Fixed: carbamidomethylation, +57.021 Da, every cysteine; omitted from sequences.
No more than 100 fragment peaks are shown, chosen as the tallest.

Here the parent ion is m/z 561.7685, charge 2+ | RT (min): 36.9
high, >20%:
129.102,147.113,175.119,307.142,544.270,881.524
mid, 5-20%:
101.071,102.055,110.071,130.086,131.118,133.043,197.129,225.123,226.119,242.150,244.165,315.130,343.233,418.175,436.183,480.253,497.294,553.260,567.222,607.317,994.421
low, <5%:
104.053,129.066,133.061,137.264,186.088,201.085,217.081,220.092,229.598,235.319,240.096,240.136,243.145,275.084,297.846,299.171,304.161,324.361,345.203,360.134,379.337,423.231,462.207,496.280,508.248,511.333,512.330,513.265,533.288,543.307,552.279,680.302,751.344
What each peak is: y1 +K = 147.113 | y2 +C = 307.142 | y3 +E = 436.183 | y4 +M = 567.222 | y5 +L = 680.302 | y6 +A = 751.344 | y8 +NE = 994.421 | b2 +KN = 243.145 | y1-H2O = 129.102 | y1-NH3 = 130.086 | y3-H2O = 418.175 | b2-NH3 = 226.119 | precursor-NH3(2+) = 553.260 | int(NEA) = 315.130 | Imm-E = 102.055 | Imm-M = 104.053 | Imm-C(cam) = 133.043
Putative peptide: KNEALMECK - 99%
Chemical formula: C45H79N13O16S2
Calculated monoisotopic mass: 1121.5209 Da
Backbone bonds with an ion: 8 of 8
Protein: PHD finger protein 3 (PHF3, Q92576)
Organism: Homo sapiens
Observed mass: 1121.522 Da
Residues whose order the peaks leave open: none

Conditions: Sample: Homo sapiens. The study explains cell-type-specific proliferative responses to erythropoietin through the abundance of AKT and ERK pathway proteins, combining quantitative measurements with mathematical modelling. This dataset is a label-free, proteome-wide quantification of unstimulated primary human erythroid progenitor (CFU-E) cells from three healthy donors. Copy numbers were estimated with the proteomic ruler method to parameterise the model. Sample conditions: strain: primary erythroid progenitor (CFU-E) cells; material: whole cell lysate; clinical group: healthy donor; treatment: unstimulated, growth factor deprived; method: label-free LC-MS/MS, Q Exactive. Digestion: trypsin. Fragmentation by HCD.